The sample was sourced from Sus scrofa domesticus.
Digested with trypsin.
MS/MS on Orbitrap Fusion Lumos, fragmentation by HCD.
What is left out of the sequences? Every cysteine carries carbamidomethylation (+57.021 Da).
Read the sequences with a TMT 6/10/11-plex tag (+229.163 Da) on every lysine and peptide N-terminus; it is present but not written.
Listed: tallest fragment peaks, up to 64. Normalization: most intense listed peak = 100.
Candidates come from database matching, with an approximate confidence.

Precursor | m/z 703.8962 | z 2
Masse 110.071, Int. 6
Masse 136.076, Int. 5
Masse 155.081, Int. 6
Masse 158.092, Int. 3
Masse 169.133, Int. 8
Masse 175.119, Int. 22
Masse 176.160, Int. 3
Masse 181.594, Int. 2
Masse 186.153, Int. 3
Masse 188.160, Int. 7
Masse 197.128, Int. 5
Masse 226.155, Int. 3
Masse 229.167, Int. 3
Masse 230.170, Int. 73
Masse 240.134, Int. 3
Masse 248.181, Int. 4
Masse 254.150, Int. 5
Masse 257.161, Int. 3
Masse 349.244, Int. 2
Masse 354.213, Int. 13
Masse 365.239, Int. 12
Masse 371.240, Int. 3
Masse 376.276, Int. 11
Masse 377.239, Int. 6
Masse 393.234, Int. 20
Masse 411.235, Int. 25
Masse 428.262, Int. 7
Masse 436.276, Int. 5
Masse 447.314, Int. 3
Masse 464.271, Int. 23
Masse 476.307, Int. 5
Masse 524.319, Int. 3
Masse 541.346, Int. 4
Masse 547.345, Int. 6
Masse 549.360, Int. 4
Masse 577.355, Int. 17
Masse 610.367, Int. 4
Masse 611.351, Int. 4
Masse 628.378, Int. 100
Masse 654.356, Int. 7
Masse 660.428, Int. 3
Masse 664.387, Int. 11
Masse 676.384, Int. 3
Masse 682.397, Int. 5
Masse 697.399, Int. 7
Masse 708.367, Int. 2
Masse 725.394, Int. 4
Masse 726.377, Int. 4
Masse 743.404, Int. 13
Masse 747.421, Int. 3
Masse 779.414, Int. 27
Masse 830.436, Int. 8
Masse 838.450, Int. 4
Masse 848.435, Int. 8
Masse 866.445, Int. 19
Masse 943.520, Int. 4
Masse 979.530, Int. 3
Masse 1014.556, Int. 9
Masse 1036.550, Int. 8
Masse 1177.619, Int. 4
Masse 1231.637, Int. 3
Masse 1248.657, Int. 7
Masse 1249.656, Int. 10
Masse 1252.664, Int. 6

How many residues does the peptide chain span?
It has 11 residues.

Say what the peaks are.
m/z 136.08: immonium Y
m/z 155.08: internal GP
m/z 158.09: y(1)-NH3
m/z 169.13: internal PV-CO
m/z 175.12: y(1)
m/z 197.13: internal PV
m/z 230.17: whole tag
m/z 254.15: internal GPV
m/z 257.16: y(2)-NH3
m/z 354.21: y(3)-NH3
m/z 365.24: a(1)
m/z 371.24: y(3)
m/z 393.23: b(1)
m/z 411.24: y(4)-NH3
m/z 428.26: y(4)
m/z 436.28: a(2)
m/z 464.27: b(2)
m/z 524.32: y(5)-NH3
m/z 541.35: y(5)
m/z 549.36: a(3)
m/z 577.36: b(3)
m/z 610.37: y(6)-H2O
m/z 611.35: y(6)-NH3
m/z 628.38: y(6)
m/z 664.39: b(4)
m/z 725.39: y(7)-H2O
m/z 726.38: y(7)-NH3
m/z 743.40: y(7)
m/z 779.41: b(5)
m/z 830.44: y(8)
m/z 838.45: a(6)
m/z 848.44: b(6)-H2O
m/z 866.45: b(6)
m/z 943.52: y(9)
m/z 979.53: b(7)
m/z 1014.56: y(10)
m/z 1036.55: b(8)

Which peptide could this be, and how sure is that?
YALSN(+0.98)SIGPVR
Confidence in the match: 99%
Not ruled out: n/a

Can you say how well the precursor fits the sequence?
The m/z calculates to 703.8957, so the error is +0.7 ppm.

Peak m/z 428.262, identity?
The peak at m/z 428.262 is the ion y(4), which here means the last 4 residues (GPVR), charge 1+.

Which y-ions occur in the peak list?
y1, y3, y4, y5, y6, y7, y8, y9 and y10.